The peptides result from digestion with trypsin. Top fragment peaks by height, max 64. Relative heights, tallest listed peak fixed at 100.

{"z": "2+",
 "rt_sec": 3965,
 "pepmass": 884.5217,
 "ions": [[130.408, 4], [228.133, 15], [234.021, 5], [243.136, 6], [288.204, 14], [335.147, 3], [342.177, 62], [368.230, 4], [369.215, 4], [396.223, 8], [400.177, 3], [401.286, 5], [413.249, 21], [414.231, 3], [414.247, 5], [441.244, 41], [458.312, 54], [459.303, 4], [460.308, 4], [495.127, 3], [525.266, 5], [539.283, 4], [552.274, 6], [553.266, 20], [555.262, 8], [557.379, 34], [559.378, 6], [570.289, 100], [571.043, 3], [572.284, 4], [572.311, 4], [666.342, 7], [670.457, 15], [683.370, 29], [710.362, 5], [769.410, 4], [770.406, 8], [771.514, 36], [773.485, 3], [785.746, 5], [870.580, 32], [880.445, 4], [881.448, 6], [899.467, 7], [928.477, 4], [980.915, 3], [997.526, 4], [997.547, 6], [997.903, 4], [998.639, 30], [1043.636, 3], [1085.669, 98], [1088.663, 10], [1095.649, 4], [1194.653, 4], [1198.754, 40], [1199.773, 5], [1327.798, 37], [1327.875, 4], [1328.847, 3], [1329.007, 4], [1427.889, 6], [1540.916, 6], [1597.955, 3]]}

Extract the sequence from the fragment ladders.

Since the precursor at m/z 884.5217 has charge 2+, its neutral mass is 1767.029 Da.

y series, read from the C-terminus, starting from water plus a proton (19.018):
y2 288.204: +269.186 = tentatively L/I + R, order unknown
y3 401.286: +113.082 = L/I
y4 458.312: +57.026 = G
y5 557.379: +99.067 = V
y6 670.457: +113.078 = L/I
y7 771.514: +101.057 = T
y8 870.580: +99.066 = V
y9 998.639: +128.059 = Q
y10 1085.669: +87.030 = S
y11 1198.754: +113.085 = L/I
y12 1327.798: +129.044 = E
y14 1540.916: +213.118 = tentatively G + R, or N + V, order unknown
y15 1597.955: +57.039 = G
From the last y ion to the intact peptide (MH+): 170.08 = L/I with the terminal +57.02

Series: b; read from: N-terminus; start: a proton (1.007):
b2 228.133: +227.126 = tentatively A + R, or L/I + N, or Q + V, order unknown
b3 342.177: +114.044 = N
b4 441.244: +99.067 = V
b5 570.289: +129.045 = E
b6 683.370: +113.081 = L/I
b7 770.406: +87.036 = S
b9 997.526: +227.120 = tentatively A + R, or L/I + N, or Q + V, order unknown

What the steps support is (cam)-LGNVELSQVTLVGL<gap 269.186>; they leave the rest open. Mass does not tell L from I, so L stands for either.

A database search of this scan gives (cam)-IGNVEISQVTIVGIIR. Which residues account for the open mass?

269.186 = IR (calculated 269.185)
Whole peptide: calculated 1767.025 Da, measured 1767.029.

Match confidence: 85%
Fragment matches: 228.13 (b2) | 243.14 (int(EI)) | 288.20 (y2) | 342.18 (b3) | 401.29 (y3) | 413.25 (a4) | 441.24 (b4) | 458.31 (y4) | 552.27 (b5-18) | 553.27 (b5-17) | 557.38 (y5) | 570.29 (b5) | 666.34 (b6-17) | 670.46 (y6) | 683.37 (b6) | 770.41 (b7) | 771.51 (y7) | 870.58 (y8) | 880.45 (b8-18) | 881.45 (b8-17) | 997.53 (b9) | 998.64 (y9) | 1085.67 (y10) | 1194.65 (b11-17) | 1198.75 (y11) | 1327.80 (y12) | 1540.92 (y14) | 1597.96 (y15)